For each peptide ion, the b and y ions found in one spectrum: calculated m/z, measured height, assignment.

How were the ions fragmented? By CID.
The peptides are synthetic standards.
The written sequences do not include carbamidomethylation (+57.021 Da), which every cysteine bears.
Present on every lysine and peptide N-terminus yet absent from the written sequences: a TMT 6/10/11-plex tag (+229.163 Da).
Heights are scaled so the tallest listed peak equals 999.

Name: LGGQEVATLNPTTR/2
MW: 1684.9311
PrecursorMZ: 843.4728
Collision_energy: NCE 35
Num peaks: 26
276.167 20 y_2+
343.254 250 b_1+
400.276 110 b_2+
401.725 10 y_7++
457.297 280 b_3+
474.267 440 y_4+
585.356 260 b_4+
588.310 300 y_5+
672.349 20 y_13++
701.394 160 y_6+
714.398 689 b_5+
802.442 280 y_7+
813.467 539 b_6+
873.479 559 y_8+
884.504 400 b_7+
972.547 549 y_9+
985.552 320 b_8+
1098.636 340 b_9+
1101.590 310 y_10+
1212.679 999 b_10+
1229.648 100 y_11+
1286.670 220 y_12+
1309.731 20 b_11+
1343.691 799 y_13+
1410.779 30 b_12+
1511.827 110 b_13+

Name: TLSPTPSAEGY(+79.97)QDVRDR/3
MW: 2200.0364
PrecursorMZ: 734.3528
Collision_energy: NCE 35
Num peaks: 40
223.627 10 y_3++
273.161 310 y_4++
290.146 60 y_2+
331.218 160 b_1+
394.704 80 y_6++
444.302 160 b_2+
446.247 30 y_3+
516.219 60 y_7++
531.334 440 b_3+
544.730 370 y_8++
545.315 140 y_4+
609.251 50 y_9++
628.387 30 b_4+
644.770 120 y_10++
660.342 40 y_5+
688.286 160 y_11++
729.434 10 b_5+
736.812 30 y_12++
787.336 80 y_13++
788.401 20 y_6+
826.487 40 b_6+
835.862 60 y_14++
879.378 60 y_15++
913.519 80 b_7+
935.920 40 y_16++
956.456 230 b_15++
984.556 120 b_8+
1013.970 999 b_16++
1031.431 50 y_7+
1088.452 230 y_8+
1113.599 210 b_9+
1170.620 20 b_10+
1217.495 70 y_9+
1288.532 30 y_10+
1375.564 40 y_11+
1413.650 40 b_11+
1472.617 50 y_12+
1541.709 30 b_12+
1656.736 90 b_13+
1755.804 10 b_14+

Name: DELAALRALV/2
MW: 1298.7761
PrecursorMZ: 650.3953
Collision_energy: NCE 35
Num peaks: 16
231.170 38 y_2+
345.197 596 b_1+
458.309 77 y_4+
474.240 634 b_2+
499.795 692 b_7++
535.314 480 b_8++
571.393 115 y_5+
587.324 384 b_3+
591.856 922 b_9++
642.430 154 y_6+
658.361 500 b_4+
713.467 365 y_7+
729.398 999 b_5+
826.551 634 y_8+
842.482 365 b_6+
955.594 577 y_9+

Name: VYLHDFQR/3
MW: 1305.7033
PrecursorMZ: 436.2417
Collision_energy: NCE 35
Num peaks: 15
175.119 100 y_1+
303.178 60 y_2+
329.239 110 b_1+
351.670 559 y_5++
371.726 430 b_4++
408.212 40 y_6++
429.240 350 b_5++
450.246 380 y_3+
489.743 50 y_7++
492.302 350 b_2+
502.774 80 b_6++
565.273 999 y_4+
566.803 320 b_7++
605.386 979 b_3+
702.332 130 y_5+

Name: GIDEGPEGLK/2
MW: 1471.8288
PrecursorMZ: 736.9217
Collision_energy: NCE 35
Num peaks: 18
287.192 70 b_1+
376.276 200 y_1+
400.276 100 b_2+
489.360 50 y_2+
515.303 999 b_3+
546.381 400 y_3+
644.345 370 b_4+
675.424 20 y_4+
701.367 140 b_5+
772.477 160 y_5+
798.419 20 b_6+
829.498 460 y_6+
927.462 270 b_7+
958.541 609 y_7+
984.484 80 b_8+
1073.568 140 y_8+
1097.568 140 b_9+
1186.652 20 y_9+

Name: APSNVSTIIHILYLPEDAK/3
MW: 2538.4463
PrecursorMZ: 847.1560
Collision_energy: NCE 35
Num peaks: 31
301.207 10 b_1+
346.195 20 y_4++
376.276 30 y_1+
447.313 120 y_2+
562.340 30 y_3+
599.335 30 b_4+
625.359 460 b_10++
681.901 480 b_11++
691.382 20 y_4+
698.403 20 b_5+
714.408 50 y_10++
738.443 869 b_12++
770.950 20 y_11++
785.435 10 b_6+
788.435 999 y_5+
819.974 879 b_13++
876.516 410 b_14++
878.016 80 y_13++
886.483 30 b_7+
901.519 210 y_6+
989.564 20 b_16++
999.567 80 b_8+
1047.078 90 b_17++
1064.583 250 y_7+
1082.596 40 b_18++
1112.651 230 b_9+
1120.130 30 y_18++
1177.667 230 y_8+
1249.710 10 b_10+
1290.751 60 y_9+
1427.810 20 y_10+

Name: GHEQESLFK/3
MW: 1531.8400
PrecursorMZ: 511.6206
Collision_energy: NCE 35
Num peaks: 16
318.718 13 y_3++
341.180 256 b_4++
376.276 371 y_1+
405.701 653 b_5++
424.251 77 b_2+
449.217 538 b_6++
490.784 38 y_6++
523.344 999 y_2+
553.293 77 b_3+
579.293 192 b_8++
636.428 179 y_3+
681.352 38 b_4+
723.460 166 y_4+
810.394 13 b_5+
852.503 64 y_5+
897.426 13 b_6+